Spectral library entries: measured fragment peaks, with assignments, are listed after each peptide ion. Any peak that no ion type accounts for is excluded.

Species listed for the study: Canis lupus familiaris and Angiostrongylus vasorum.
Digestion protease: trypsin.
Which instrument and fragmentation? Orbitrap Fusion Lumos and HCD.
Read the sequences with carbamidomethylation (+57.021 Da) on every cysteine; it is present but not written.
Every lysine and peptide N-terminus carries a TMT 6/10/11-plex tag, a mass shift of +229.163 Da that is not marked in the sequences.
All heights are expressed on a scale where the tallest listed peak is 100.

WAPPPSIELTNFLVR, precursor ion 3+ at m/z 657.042
175.119 <7> [y1+]
197.128 <5> [int LT-H2O]
215.138 <7> [int LT]
230.170 <11> [tag ion]
459.292 <6> [a2+]
487.286 <100> [b2+]
534.338 <6> [y4+]
648.382 <15> [y5+]
749.429 <17> [y6+]
847.468 <13> [b6-H2O+]
862.514 <15> [y7+]
865.473 <9> [b6+]
991.555 <25> [y8+]
1270.714 <11> [y11-H2O+]
1288.727 <15> [y11+]
Conf.: almost certain

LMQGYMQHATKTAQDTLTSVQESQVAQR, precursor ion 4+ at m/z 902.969
110.071 <28> [immonium H]
136.075 <23> [immonium Y]
175.118 <25> [y1+]
230.170 <67> [tag ion]
374.214 <29> [y3+]
473.281 <18> [y4+]
601.341 <17> [y5+]
602.351 <21> [b3+]
609.802 <24> [b8++]
645.320 <20> [b9++]
659.374 <47> [b4+]
688.372 <53> [y6+]
721.707 <40> [b15+++]
722.042 <59> [b15+++ iso1]
755.390 <31> [b16+++]
793.084 <18> [b17+++]
794.445 <20> [a5+]
817.415 <80> [y7+]
822.437 <77> [b5+]
874.477 <22> [b11++]
928.447 <23> [y8-NH3+]
945.473 <100> [y8+]
953.476 <48> [b6+]
1044.542 <44> [y9+]
1081.536 <78> [b7+]
1082.056 <24> [b15++]
1082.553 <46> [b15++ iso1]
1131.575 <69> [y10+]
1232.620 <51> [y11+]
1274.161 <17> [b19-H2O++]
Conf.: almost certain

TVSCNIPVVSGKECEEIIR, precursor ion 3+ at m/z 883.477
175.118 <34> [y1+]
197.128 <9> [int PV]
230.169 <48> [tag ion]
303.222 <12> [a1+]
331.217 <23> [b1+]
362.112 <9> [int SCN]
401.286 <11> [y3+]
430.285 <23> [b2+]
517.317 <18> [b3+]
530.329 <13> [y4+]
677.347 <24> [b4+]
725.380 <11> [y10++]
763.395 <19> [a5+]
774.914 <16> [y11++]
791.390 <100> [b5+]
819.400 <15> [y6+]
872.975 <78> [y13++]
876.479 <31> [a6+]
904.474 <60> [b6+]
929.520 <9> [y14++]
1060.049 <10> [b15++]
1100.594 <11> [b8+]
1110.069 <16> [y17++]
1124.569 <24> [b16++]
1159.604 <8> [y18++]
1181.110 <9> [b17++]
1237.647 <12> [b18++]
1362.723 <13> [y9+]
1449.753 <34> [y10+]
1548.822 <21> [y11+]
1727.917 <13> [y13-NH3+]
1744.941 <88> [y13+]
Conf.: almost certain

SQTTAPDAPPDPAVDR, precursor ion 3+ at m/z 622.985
169.097 <4> [int AP]
175.118 <21> [y1+]
185.091 <6> [int PD-CO]
213.086 <34> [int PD]
230.169 <5> [tag ion]
279.155 <5> [y5++]
284.123 <17> [int APD]
310.139 <9> [int PPD]
317.202 <5> [b1+]
385.195 <8> [y7++]
433.721 <35> [y8++]
445.260 <8> [b2+]
540.277 <4> [y5-NH3+]
546.308 <14> [b3+]
557.303 <100> [y5+]
619.360 <7> [a4+]
629.344 <15> [b4-H2O+]
647.355 <32> [b4+]
672.330 <4> [y6+]
690.397 <12> [a5+]
700.382 <7> [b5-H2O+]
718.392 <41> [b5+]
769.383 <25> [y7+]
866.435 <20> [y8+]
930.472 <23> [b7+]
937.472 <8> [y9+]
1001.508 <11> [b8+]
1052.499 <5> [y10+]
1149.551 <5> [y11+]
Conf.: almost certain

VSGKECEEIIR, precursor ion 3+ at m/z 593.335
175.118 <65> [y1+]
230.169 <53> [tag ion]
271.176 <13> [y2-NH3+]
301.243 <11> [a1+]
329.238 <13> [b1+]
401.286 <16> [y3+]
530.327 <13> [y4+]
560.314 <12> [b6++]
624.835 <33> [b7++]
689.356 <100> [b8++]
725.381 <35> [y10++]
745.899 <47> [b9++]
819.402 <11> [y6+]
Conf.: almost certain